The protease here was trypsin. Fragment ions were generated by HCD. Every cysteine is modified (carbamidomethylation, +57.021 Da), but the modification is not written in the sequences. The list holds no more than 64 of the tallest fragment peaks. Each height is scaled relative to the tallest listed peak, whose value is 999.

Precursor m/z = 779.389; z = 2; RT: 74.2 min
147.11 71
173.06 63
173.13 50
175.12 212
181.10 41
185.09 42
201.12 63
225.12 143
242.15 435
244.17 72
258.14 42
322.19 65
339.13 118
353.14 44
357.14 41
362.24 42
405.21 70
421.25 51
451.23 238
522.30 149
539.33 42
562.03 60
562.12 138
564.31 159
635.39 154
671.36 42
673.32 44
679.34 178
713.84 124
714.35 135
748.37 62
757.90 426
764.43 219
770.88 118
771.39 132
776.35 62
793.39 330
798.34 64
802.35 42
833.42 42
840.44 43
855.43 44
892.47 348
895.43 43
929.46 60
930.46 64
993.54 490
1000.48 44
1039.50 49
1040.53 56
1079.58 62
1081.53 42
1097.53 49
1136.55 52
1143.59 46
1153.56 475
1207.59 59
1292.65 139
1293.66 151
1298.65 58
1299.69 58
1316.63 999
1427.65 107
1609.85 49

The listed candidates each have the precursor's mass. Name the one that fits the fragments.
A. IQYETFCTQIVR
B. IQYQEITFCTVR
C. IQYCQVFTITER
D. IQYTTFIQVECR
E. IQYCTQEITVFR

E, peptide IQYCTQEITVFR. Matched b and y ion counts: 5 for A, 5 for B, 6 for C, 5 for D and 11 for E.

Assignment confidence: 99%
What each peak is:
173.13: internal-TV-CO
175.12: y1
201.12: internal-TV
225.12: b2-NH3
242.15: b2
322.19: y2
405.21: b3
421.25: y3
522.30: y4
635.39: y5
713.84: y11-H2O^2+
714.35: y11-H2O^2+ M+1
764.43: y6
770.88: precursor-NH3^2+
771.39: precursor-NH3^2+ M+1
993.54: y8
1136.55: y9-NH3
1153.56: y9
1316.63: y10
1427.65: y11-NH3